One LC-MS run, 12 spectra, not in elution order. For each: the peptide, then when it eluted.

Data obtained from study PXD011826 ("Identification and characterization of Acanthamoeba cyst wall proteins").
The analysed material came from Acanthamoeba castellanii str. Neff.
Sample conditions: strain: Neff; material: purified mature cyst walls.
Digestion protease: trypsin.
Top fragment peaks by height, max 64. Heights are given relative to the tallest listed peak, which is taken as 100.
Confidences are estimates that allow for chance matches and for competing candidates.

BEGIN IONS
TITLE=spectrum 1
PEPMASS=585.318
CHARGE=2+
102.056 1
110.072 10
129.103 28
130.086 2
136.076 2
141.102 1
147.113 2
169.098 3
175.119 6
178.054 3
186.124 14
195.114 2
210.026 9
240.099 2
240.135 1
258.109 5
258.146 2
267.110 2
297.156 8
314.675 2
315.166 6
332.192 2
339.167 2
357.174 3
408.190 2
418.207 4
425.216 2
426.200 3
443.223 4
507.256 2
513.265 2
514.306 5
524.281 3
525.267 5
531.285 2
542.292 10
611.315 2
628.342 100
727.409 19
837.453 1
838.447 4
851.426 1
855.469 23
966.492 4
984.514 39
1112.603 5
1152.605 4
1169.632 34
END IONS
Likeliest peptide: GKEQVPIGGER
Posterior probability: 99%
What each peak is:
  102.056 immonium E
  169.098 b2-17
  175.119 y1
  186.124 b2
  240.099 internal-EQ-18
  240.135 internal-KE-18
  258.109 internal-EQ
  258.146 internal-KE
  297.156 b3-18
  314.675 y6^2
  315.166 b3
  339.167 internal-EQV-18
  357.174 internal-EQV
  418.207 y4
  425.216 b4-18
  426.200 b4-17
  443.223 b4
  524.281 b5-18
  525.267 b5-17
  531.285 y5
  542.292 b5
  611.315 y6-17
  628.342 y6
  727.409 y7
  837.453 y8-18
  838.447 y8-17
  855.469 y8
  966.492 y9-18
  984.514 y9
  1112.603 y10
  1169.632 parent
Elution time: 15.1 minutes

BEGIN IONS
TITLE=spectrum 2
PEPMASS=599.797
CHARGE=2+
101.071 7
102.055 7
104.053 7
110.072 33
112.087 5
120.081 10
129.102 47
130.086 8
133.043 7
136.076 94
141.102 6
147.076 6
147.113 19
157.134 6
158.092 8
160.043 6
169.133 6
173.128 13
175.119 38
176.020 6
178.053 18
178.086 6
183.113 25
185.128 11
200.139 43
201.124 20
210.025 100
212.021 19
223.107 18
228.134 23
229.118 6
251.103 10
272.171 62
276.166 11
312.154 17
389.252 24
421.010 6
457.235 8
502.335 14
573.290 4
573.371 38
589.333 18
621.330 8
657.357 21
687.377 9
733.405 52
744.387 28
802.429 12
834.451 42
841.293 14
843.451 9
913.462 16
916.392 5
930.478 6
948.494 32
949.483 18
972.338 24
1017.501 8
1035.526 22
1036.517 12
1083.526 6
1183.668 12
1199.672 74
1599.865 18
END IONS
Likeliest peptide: YSNTC(cam)AILTR
Posterior probability: 99%
What each peak is:
  112.087 immonium R-17
  133.043 immonium C(cam)
  136.076 immonium Y
  158.092 y1-17
  175.119 y1
  223.107 a2
  251.103 b2
  276.166 y2
  389.252 y3
  502.335 y4
  573.371 y5
  733.405 y6
  834.451 y7
  930.478 y8-18
  948.494 y8
  1035.526 y9
Elution time: 20.4 minutes

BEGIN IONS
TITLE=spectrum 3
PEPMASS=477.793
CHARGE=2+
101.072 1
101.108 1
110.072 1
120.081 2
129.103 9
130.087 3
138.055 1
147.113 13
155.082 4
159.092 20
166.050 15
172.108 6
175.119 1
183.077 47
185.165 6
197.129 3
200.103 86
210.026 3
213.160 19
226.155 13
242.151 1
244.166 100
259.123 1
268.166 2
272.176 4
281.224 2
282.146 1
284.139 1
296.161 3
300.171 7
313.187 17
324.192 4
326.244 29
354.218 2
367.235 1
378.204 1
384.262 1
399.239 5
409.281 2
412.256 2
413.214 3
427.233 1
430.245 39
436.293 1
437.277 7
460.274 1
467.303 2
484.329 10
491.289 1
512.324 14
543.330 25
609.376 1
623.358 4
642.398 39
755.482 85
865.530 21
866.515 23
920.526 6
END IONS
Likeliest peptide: AQLVLWPK
Posterior probability: 99%
What each peak is:
  101.072 immonium Q
  101.108 immonium K
  129.103 y1-18
  130.087 y1-17
  147.113 y1
  159.092 immonium W
  172.108 a2
  183.077 b2-17
  185.165 internal-LV-28
  200.103 b2
  213.160 internal-LV
  226.155 y2-18
  242.151 internal-QL
  244.166 y2
  272.176 internal-LW-28
  284.139 internal-WP
  296.161 b3-17
  300.171 internal-LW
  313.187 b3
  326.244 internal-LVL
  384.262 a4
  399.239 internal-VLW
  412.256 b4
  430.245 y3
  512.324 internal-LVLW
  543.330 y4
  642.398 y5
  755.482 y6
  866.515 y7-17
Elution time: 29.5 minutes

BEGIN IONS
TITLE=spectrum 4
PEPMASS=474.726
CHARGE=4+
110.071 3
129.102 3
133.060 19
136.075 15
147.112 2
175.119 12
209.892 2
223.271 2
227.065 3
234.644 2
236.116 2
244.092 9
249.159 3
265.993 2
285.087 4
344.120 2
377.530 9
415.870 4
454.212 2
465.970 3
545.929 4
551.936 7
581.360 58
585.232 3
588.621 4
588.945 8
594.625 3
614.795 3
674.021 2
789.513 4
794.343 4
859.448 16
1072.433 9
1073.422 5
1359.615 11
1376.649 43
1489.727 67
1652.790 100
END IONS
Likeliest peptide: DQYLMDRDYDLHRR
Posterior probability: 99%
What each peak is:
  110.071 immonium H
  136.075 immonium Y
  175.119 y1
  227.065 b2-17
  234.644 y3^2
  244.092 b2
  377.530 y8^3
  415.870 y9^3
  581.360 y4
  614.795 y9-17^2
  859.448 y6
  1359.615 y10-17
  1376.649 y10
  1489.727 y11
  1652.790 y12
Elution time: 65.8 minutes

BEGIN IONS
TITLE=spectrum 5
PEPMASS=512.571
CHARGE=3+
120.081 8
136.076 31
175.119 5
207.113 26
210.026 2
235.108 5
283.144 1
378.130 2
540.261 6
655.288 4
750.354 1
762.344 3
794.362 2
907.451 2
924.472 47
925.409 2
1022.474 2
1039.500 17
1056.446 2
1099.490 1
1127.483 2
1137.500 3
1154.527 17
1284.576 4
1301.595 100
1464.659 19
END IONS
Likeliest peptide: AYFDDLRDYMAR
Posterior probability: 99%
What each peak is:
  120.081 immonium F
  136.076 immonium Y
  175.119 y1
  207.113 a2
  235.108 b2
  378.130 internal-FDD
  540.261 y4
  655.288 y5
  794.362 y6-17
  907.451 y7-17
  924.472 y7
  1022.474 y8-17
  1039.500 y8
  1137.500 y9-17
  1154.527 y9
  1284.576 y10-17
  1301.595 y10
  1464.659 y11
Elution time: 29.5 minutes

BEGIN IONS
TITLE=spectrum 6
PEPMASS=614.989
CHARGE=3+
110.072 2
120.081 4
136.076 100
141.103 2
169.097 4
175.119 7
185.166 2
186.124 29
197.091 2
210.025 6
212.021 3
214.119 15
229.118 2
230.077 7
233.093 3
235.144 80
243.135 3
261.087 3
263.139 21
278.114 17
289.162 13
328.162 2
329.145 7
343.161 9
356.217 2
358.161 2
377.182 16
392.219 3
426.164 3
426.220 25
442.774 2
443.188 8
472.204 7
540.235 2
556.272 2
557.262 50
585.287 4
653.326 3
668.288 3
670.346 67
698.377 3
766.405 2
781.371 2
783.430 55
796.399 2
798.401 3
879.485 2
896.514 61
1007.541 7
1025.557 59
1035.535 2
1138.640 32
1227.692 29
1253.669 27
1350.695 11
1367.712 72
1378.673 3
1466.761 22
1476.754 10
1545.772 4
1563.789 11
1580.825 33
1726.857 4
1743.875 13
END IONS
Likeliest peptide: VYNVNDLELLLMHNR
Posterior probability: 99%
What each peak is:
  110.072 immonium H
  136.076 immonium Y
  175.119 y1
  186.124 internal-NV-28
  214.119 internal-NV
  229.118 internal-DL
  230.077 internal-ND
  235.144 a2
  243.135 internal-LE
  263.139 b2
  278.114 internal-YN
  289.162 y2
  328.162 internal-NVN
  329.145 internal-VND
  343.161 internal-NDL
  356.217 internal-LEL
  358.161 internal-DLE
  377.182 b3
  392.219 y6^2
  426.220 y3
  443.188 internal-NVND
  472.204 internal-NDLE
  540.235 y4-17
  557.262 y4
  670.346 y5
  766.405 y6-17
  783.430 y6
  879.485 y7-17
  896.514 y7
  1007.541 y8-18
  1025.557 y8
  1138.640 y9
  1253.669 y10
  1350.695 y11-17
  1367.712 y11
  1563.789 y13-17
  1580.825 y13
  1726.857 y14-17
  1743.875 y14
Elution time: 34.9 minutes

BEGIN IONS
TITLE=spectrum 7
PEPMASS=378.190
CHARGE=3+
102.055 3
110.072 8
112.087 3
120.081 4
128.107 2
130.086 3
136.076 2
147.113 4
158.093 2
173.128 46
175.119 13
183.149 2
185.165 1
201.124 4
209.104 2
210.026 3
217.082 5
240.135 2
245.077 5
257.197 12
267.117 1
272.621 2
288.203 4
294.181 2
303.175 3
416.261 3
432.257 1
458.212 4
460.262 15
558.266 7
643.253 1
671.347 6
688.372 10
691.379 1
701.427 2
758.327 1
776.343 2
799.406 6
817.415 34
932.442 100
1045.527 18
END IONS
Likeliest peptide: SLDELDRER
Posterior probability: 99%
What each peak is:
  102.055 immonium E
  112.087 immonium R-17
  158.093 y1-17
  173.128 a2
  175.119 y1
  201.124 b2
  217.082 internal-DE-28
  245.077 internal-DE
  458.212 y7-17^2
  460.262 y3
  558.266 y4-17
  671.347 y5-17
  688.372 y5
  799.406 y6-18
  817.415 y6
  932.442 y7
  1045.527 y8
Elution time: 17.6 minutes

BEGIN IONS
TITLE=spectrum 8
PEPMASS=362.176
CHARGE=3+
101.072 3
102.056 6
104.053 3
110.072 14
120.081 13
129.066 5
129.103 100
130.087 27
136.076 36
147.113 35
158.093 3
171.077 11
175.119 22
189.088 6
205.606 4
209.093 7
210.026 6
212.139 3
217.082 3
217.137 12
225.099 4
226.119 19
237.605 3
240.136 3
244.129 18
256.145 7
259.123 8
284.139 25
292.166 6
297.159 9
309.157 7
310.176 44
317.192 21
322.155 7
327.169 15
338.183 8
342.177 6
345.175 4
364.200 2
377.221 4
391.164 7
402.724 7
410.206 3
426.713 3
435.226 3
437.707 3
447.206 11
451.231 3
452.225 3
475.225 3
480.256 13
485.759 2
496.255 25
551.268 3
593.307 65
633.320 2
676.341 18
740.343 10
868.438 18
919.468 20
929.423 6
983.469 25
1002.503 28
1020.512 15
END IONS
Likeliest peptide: TDKM(ox)PWYK
Posterior probability: 99%
What each peak is:
  104.053 immonium M
  129.103 y1-18
  130.087 y1-17
  136.076 immonium Y
  147.113 y1
  189.088 a2
  217.082 b2
  237.605 b4-18^2
  292.166 y2-18
  297.159 y4^2
  310.176 y2
  327.169 b3-18
  345.175 b3
  391.164 internal-DKM(ox)
  447.206 internal-PWY
  496.255 y3
  593.307 y4
  676.341 y5-64
  740.343 y5
  868.438 y6
  919.468 y7-64
  983.469 y7
Elution time: 16.9 minutes

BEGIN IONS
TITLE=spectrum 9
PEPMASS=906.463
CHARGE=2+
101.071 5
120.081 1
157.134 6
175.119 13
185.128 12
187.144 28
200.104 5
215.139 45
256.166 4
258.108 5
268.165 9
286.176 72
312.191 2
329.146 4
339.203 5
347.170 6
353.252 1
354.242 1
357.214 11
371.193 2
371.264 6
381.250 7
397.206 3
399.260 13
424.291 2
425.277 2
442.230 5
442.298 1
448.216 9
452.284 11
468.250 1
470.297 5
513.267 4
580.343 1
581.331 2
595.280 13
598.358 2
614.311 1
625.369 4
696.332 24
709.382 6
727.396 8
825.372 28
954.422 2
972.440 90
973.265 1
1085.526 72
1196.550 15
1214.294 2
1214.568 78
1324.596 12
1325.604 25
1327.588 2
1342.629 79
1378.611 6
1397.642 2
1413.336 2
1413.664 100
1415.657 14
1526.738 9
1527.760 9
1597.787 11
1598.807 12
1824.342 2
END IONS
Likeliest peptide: TLALAQEIFETFTGDR
Posterior probability: 99%
What each peak is:
  101.071 immonium Q
  120.081 immonium F
  157.134 internal-LA-28
  175.119 y1
  185.128 internal-LA
  187.144 a2
  200.104 internal-AQ
  215.139 b2
  256.166 internal-ALA
  258.108 internal-QE
  268.165 b3-18
  286.176 b3
  329.146 internal-AQE
  347.170 y3
  371.193 internal-QEI
  371.264 a4
  381.250 b4-18
  399.260 b4
  442.230 internal-LAQE
  448.216 y4
  452.284 b5-18
  470.297 b5
  580.343 b6-18
  581.331 b6-17
  595.280 y5
  598.358 b6
  696.332 y6
  709.382 b7-18
  727.396 b7
  825.372 y7
  954.422 y8-18
  972.440 y8
  1085.526 y9
  1196.550 y10-18
  1214.568 y10
  1325.604 y11-17
  1342.629 y11
  1413.664 y12
  1526.738 y13
  1597.787 y14
Elution time: 44.4 minutes

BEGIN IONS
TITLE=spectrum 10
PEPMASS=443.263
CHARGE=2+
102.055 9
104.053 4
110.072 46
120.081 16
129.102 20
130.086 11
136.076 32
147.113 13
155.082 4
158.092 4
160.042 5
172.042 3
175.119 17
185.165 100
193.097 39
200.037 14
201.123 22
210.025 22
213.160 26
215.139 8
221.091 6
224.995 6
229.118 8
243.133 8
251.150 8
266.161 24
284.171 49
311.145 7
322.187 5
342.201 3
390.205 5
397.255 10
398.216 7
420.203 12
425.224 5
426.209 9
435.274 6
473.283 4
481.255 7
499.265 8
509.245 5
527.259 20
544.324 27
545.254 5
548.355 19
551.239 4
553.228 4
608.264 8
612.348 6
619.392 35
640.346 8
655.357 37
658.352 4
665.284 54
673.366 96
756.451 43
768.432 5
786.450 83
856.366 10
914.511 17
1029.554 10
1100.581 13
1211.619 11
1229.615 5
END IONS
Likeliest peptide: VLEFLHK
Posterior probability: 99%
What each peak is:
  102.055 immonium E
  110.072 immonium H
  120.081 immonium F
  129.102 y1-18
  130.086 y1-17
  147.113 y1
  185.165 a2
  213.160 b2
  215.139 internal-LE-28
  243.133 internal-LE
  251.150 internal-LH
  266.161 y2-18
  284.171 y2
  342.201 b3
  390.205 internal-LEF
  397.255 y3
  398.216 internal-FLH
  527.259 internal-EFLH
  544.324 y4
  655.357 y5-18
  673.366 y5
  768.432 y6-18
  786.450 y6
Elution time: 23.5 minutes

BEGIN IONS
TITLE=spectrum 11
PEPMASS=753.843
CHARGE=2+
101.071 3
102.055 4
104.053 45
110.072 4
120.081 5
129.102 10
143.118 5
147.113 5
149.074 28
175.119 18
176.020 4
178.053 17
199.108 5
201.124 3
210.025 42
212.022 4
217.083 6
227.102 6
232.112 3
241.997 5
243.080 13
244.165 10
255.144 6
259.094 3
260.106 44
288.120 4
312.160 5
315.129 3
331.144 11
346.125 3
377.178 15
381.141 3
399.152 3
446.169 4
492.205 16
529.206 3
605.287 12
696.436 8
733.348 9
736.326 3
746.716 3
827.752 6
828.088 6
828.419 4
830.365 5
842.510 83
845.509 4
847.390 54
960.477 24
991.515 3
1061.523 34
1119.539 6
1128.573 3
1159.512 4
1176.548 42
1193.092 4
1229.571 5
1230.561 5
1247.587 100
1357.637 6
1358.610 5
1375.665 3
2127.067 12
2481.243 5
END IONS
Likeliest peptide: MQADTINQIDSDR
Posterior probability: 90%
What each peak is:
  101.071 immonium Q
  104.053 immonium M
  175.119 y1
  217.083 internal-DT
  232.112 a2
  243.080 b2-17
  260.106 b2
  288.120 internal-ADT
  315.129 internal-QAD
  331.144 b3
  377.178 y3
  446.169 b4
  492.205 y4
  529.206 b5-18
  605.287 y5
  733.348 y6
  830.365 y7-17
  847.390 y7
  960.477 y8
  1061.523 y9
  1159.512 y10-17
  1176.548 y10
  1229.571 y11-18
  1230.561 y11-17
  1247.587 y11
  1357.637 y12-18
  1358.610 y12-17
Elution time: 20.6 minutes

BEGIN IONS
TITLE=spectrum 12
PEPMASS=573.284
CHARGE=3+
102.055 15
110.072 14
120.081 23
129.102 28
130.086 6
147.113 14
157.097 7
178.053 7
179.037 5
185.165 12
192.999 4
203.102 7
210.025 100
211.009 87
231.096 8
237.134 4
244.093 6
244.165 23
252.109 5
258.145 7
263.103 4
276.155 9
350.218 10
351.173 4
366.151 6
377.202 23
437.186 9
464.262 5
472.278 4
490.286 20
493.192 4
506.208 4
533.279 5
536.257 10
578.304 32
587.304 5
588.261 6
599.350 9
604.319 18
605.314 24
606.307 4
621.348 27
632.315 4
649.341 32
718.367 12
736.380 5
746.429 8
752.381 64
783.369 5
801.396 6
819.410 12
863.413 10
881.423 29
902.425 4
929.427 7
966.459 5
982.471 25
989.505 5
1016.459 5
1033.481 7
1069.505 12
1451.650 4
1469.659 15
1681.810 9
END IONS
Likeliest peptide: IVHNNASTEFDLTEK
Posterior probability: 99%
What each peak is:
  102.055 immonium E
  110.072 immonium H
  120.081 immonium F
  129.102 y1-18
  130.086 y1-17
  147.113 y1
  185.165 a2
  203.102 internal-TE-28
  231.096 internal-TE
  237.134 y4-17^2
  252.109 internal-HN
  258.145 y2-18
  263.103 internal-FD
  276.155 y2
  350.218 b3
  366.151 internal-HNN
  377.202 y3
  437.186 internal-HNNA
  464.262 b4
  472.278 y4-18
  490.286 y4
  493.192 internal-TEFD
  578.304 b5
  587.304 y5-18
  605.314 y5
  621.348 a6
  632.315 b6-17
  649.341 b6
  718.367 b7-18
  736.380 b7
  752.381 y6
  819.410 b8-18
  863.413 y7-18
  881.423 y7
  966.459 b9
  982.471 y8
  1069.505 y9
Elution time: 21.3 minutes